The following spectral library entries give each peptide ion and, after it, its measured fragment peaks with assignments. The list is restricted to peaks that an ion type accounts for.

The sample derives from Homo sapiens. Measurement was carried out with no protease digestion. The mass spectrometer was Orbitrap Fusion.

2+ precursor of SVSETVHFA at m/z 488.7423
110.071 : 17 "imm H"
120.081 : 3 "imm F"
159.113 : 66 "a2"
187.108 : 27 "b2"
189.087 : 3 "SE-CO internal"
217.082 : 5 "SE internal"
237.123 : 2 "y2"
237.135 : 2 "VH internal"
257.140 : 4 "HF-CO internal"
274.140 : 2 "b3"
285.135 : 6 "HF internal"
300.120 : 4 "SET-H2O internal"
318.130 : 3 "SET internal"
338.183 : 3 "TVH internal"
374.183 : 14 "y3"
473.252 : 3 "y4"
574.299 : 8 "y5"
703.342 : 5 "y6"
772.362 : 6 "y7-H2O"
790.372 : 100 "y7"
976.473 : 22 "p"
Est. probability: 0.99

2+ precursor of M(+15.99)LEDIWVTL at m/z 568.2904
86.097 : 39 "imm L/I"
132.103 : 17 "y1"
159.093 : 12 "imm W"
197.130 : 5 "b2-CH4SO"
201.125 : 5 "VT internal"
215.141 : 7 "y2-H2O"
233.134 : 13 "a2"
233.151 : 70 "y2"
261.129 : 7 "b2"
332.221 : 5 "y3"
390.173 : 7 "b3"
505.201 : 22 "b4"
518.301 : 6 "y4"
590.290 : 5 "a5"
618.286 : 25 "b5"
804.366 : 38 "b6"
839.434 : 6 "b7-CH4SO"
903.435 : 100 "b7"
986.474 : 5 "b8-H2O"
1004.484 : 80 "b8"
1135.578 : 15 "p"
Est. probability: 0.99

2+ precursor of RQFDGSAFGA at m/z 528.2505
90.055 : 9 "y1"
120.082 : 55 "imm F"
147.078 : 26 "y2"
205.099 : 6 "FG internal"
294.147 : 12 "y3"
414.225 : 19 "b3-H2O"
547.268 : 17 "b4"
663.326 : 5 "a6"
673.310 : 8 "b6-H2O"
691.322 : 18 "b6"
734.364 : 32 "a7"
762.359 : 100 "b7"
881.435 : 21 "a8"
909.429 : 68 "b8"
966.452 : 32 "b9"
1055.496 : 25 "p"
Est. probability: 0.99